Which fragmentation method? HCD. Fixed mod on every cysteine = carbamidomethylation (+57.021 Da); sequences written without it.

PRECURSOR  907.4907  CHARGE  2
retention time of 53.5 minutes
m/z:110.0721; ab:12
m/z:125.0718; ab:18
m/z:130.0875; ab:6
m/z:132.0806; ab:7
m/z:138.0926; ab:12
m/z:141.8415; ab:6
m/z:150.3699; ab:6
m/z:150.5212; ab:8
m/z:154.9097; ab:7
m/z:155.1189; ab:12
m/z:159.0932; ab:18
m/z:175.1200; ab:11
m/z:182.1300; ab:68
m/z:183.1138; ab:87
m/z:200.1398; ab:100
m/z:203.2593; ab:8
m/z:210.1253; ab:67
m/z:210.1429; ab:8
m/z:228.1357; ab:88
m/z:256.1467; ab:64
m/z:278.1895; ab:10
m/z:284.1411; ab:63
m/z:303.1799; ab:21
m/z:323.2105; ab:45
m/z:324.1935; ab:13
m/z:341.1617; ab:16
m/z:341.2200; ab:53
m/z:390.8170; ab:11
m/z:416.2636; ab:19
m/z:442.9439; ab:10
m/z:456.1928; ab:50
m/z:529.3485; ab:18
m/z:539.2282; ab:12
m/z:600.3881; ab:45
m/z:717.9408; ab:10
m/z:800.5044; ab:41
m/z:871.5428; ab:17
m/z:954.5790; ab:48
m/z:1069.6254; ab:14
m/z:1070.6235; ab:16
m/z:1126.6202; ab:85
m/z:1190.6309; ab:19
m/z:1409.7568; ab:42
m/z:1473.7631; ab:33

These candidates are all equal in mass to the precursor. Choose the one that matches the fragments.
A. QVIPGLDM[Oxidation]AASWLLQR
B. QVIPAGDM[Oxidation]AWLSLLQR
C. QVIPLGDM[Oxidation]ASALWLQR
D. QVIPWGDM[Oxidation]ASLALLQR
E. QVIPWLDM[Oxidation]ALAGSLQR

D - QVIPWGDM[Oxidation]ASLALLQR. b and y ions with a match: 7 for A, 7 for B, 6 for C, 11 for D and 7 for E.

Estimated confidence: 99%
Fragment annotation:
200.1398 → a2
228.1357 → b2
210.1253 → b2-H2O
256.1467 → internal PW-CO
284.1411 → internal PW
341.2200 → b3
456.1928 → internal PWGD
954.5790 → y9-CH4SO
323.2105 → b3-H2O
600.3881 → y5
1409.7568 → y13-CH4SO
800.5044 → y7
1473.7631 → y13
303.1799 → y2
1190.6309 → y11
416.2636 → y3
159.0932 → Imm-W
529.3485 → y4
871.5428 → y8
341.1617 → internal PWG
324.1935 → b3-NH3
175.1200 → y1